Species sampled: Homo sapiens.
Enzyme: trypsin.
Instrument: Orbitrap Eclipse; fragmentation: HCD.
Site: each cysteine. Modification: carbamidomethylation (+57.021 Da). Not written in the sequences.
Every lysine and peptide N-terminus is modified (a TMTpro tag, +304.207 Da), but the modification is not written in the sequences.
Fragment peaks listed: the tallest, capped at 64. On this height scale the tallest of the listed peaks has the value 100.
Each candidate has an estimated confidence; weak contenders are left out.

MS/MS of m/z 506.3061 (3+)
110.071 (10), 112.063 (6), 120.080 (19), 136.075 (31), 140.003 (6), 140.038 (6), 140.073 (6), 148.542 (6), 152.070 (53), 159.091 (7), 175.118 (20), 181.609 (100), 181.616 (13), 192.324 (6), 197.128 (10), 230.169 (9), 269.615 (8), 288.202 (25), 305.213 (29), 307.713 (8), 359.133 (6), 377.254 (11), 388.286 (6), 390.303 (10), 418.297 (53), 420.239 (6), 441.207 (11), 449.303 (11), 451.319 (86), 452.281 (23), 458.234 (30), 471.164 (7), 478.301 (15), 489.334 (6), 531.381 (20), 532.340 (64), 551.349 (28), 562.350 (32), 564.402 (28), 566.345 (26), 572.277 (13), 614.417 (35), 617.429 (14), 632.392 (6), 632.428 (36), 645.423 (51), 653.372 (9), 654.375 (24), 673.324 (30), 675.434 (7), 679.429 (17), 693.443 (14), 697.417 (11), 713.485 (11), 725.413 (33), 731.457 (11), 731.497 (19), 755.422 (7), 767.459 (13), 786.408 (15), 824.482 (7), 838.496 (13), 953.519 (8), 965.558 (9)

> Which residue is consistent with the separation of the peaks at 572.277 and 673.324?
Observed 101.047, residue mass 101.048, matched to threonine (T).

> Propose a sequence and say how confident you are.
IITVLTNPADR
Conf.: secure, 99%
Alternative assignments: n/a

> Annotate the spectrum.
b1+ (418.297); b3+ (632.428); b3-H2O+ (614.417); y4+ (458.234); y6+ (673.324); cleaved tag (305.213); b2+ (531.381); y1+ (175.118); b4+ (731.497); y7+ (786.408); y5+ (572.277); b4-H2O+ (713.485); y4-NH3+ (441.207); a1+ (390.303)

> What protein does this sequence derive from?
Bifunctional heparan sulfate N-deacetylase/N-sulfotransferase 2 (NDST2, P52849), residues 698 to 708.

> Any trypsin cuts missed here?
It has none.